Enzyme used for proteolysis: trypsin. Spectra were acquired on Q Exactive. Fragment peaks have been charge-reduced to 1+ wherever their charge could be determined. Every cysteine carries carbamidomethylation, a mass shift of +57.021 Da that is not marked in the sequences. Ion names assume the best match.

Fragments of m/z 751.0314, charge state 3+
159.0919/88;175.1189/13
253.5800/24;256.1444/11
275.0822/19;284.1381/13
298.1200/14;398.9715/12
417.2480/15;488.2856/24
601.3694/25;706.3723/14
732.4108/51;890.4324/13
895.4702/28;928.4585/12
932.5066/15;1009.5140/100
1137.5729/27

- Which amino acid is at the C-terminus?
  Residue: arginine (R).

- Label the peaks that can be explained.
  175.1189,y1+ +R
417.2480,y3+ +LE
488.2856,y4+ +A
601.3694,y5+ +L
732.4108,y6+ +M
895.4702,y7+ +Y
1009.5140,y8+ +N
1137.5729,y9+ +Q
275.0822,b2+ +NC
256.1444,int. PW-CO
284.1381,int. PW
159.0919,imm(W)

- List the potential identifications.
  NCPWVASLWQNYMLALER
Est. probability: 99%

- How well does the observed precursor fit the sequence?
  The theoretical value, m/z 751.0311, yields a relative error of +0.4 ppm.